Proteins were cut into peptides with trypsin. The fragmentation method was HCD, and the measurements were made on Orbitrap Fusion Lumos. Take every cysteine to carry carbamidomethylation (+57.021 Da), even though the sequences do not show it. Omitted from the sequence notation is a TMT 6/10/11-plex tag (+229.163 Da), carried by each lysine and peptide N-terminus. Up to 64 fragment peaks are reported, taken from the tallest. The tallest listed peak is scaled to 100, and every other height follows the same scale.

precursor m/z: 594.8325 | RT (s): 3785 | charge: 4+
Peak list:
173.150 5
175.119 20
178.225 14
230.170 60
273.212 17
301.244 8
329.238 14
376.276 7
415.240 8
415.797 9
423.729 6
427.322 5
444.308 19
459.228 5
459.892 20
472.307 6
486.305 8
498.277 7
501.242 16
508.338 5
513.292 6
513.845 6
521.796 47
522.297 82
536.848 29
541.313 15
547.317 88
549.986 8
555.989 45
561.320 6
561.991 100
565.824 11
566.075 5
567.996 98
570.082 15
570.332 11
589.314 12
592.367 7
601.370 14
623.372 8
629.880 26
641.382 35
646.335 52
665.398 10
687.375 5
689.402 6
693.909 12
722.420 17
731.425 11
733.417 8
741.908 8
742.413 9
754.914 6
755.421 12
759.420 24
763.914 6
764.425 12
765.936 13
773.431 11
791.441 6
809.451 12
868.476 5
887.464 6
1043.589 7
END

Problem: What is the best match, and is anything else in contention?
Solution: {"SQGSGLSSGGAGEGQGPKK": "firm, 99%"}

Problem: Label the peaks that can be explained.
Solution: y1 = 376.276 | y3++ = 415.797 | y4++ = 444.308 | y5++ = 508.338 | y6++ = 536.848 | y7++ = 601.370 | y8++ = 629.880 | y9++ = 665.398 | y10++ = 693.909 | y11++ = 722.420 | y12++ = 765.936 | y13++ = 809.451 | y18+++ = 687.375 | b4 = 589.314 | b5 = 646.335 | b6 = 759.420 | y7-H2O++ = 592.367 | a4 = 561.320 | a6 = 731.425 | cleaved tag = 230.170

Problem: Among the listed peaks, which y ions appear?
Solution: y1, y3, y4, y5, y6, y7, y8, y9, y10, y11, y12, y13 and y18.